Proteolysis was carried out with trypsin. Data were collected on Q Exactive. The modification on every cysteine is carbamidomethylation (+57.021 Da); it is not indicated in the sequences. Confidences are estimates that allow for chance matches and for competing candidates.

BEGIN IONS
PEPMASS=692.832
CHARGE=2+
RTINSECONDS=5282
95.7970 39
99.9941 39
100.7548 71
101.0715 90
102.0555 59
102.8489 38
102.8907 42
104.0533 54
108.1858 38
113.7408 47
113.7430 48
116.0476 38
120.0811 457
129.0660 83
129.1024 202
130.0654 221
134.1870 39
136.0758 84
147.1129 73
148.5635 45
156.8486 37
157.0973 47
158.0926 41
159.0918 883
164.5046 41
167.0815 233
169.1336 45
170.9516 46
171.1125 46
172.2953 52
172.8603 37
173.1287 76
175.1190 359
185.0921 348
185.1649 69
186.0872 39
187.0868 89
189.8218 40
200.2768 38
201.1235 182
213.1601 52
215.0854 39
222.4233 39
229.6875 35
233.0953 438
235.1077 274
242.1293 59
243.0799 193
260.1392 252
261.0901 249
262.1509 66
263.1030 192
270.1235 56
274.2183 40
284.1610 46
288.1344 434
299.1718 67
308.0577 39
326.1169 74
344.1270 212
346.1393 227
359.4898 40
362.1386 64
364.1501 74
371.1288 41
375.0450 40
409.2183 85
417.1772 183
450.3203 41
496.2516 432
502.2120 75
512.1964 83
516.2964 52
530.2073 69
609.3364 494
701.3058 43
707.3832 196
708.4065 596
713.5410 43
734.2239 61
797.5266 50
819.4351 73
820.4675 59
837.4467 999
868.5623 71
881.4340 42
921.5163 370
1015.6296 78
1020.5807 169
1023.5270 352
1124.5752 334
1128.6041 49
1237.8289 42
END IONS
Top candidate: EMTWEVLSFSR
ID confidence: almost certain, 99%
Modifications: none; Elemental formula: C62H93N15O19S; Theoretical neutral mass: 1383.6493 Da; Share of listed intensity explained: 62%
Fragment matches: a1 = 102.0555, imm(M) = 104.0533, imm(F) = 120.0811, y1-NH3 = 158.0926, imm(W) = 159.0918, int. LS-CO = 173.1287, y1 = 175.1190, int. VL-CO = 185.1649, int. LS = 201.1235, int. VL = 213.1601, a2 = 233.0953, int. SF = 235.1077, b2-H2O = 243.0799, int. TW-CO = 260.1392, b2 = 261.0901, y2 = 262.1509, int. TW-H2O = 270.1235, int. TW = 288.1344, b3-H2O = 344.1270, b3 = 362.1386, y3 = 409.2183, int. TWE = 417.1772, y4 = 496.2516, b4-H2O = 530.2073, y5 = 609.3364, y6 = 708.4065, y7-H2O = 819.4351, y7 = 837.4467, y8 = 1023.5270, y9 = 1124.5752